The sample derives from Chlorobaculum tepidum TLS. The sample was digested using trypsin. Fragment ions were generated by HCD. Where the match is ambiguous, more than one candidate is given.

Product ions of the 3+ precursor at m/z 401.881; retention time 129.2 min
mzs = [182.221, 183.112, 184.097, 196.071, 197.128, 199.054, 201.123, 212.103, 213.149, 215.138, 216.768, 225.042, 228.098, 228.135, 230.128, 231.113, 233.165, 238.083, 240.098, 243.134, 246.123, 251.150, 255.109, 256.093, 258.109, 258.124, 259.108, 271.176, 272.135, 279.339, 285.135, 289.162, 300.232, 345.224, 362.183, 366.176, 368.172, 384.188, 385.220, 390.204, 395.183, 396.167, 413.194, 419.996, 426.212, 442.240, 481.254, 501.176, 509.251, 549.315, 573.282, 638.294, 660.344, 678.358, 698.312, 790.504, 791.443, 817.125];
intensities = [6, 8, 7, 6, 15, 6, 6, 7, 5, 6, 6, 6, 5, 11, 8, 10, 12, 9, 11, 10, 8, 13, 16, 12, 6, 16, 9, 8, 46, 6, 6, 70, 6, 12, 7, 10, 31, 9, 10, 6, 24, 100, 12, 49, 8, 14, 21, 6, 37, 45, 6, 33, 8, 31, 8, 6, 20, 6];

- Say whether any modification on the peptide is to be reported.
  No modifications to list.

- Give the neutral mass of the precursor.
  1202.621 Da. Working: subtract the proton mass 1.00728 from the m/z, then multiply by 3.

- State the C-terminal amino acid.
  Arginine (R)

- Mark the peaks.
  289.162 y_2 +NR, 549.315 y_4 +FL, 678.358 y_5 +E, 791.443 y_6 +L, 413.194 b_3 +QFH, 272.135 y_2-NH3, 385.220 y_3-NH3, 660.344 y_5-H2O, 258.124 b_2-H2O, 259.108 b_2-NH3, 395.183 b_3-H2O, 396.167 b_3-NH3, 509.251 b_4-NH3, 638.294 b_5-NH3, 215.138 LE-CO internal, 228.135 LN internal, 243.134 LE internal, 251.150 HL internal, 285.135 FH internal, 390.204 LEF internal

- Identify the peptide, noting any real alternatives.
  QFHLEFLNR
Estimated probability: 99%

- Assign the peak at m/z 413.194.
  m/z 413.194 represents b_3, namely the first 3 residues (QFH), charge 1+.

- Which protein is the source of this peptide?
  THUMP-like domain-containing protein (CT0100, Q8KG68), residues 301 to 309.

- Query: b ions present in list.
  b3.

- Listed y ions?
  y2, y4, y5 and y6.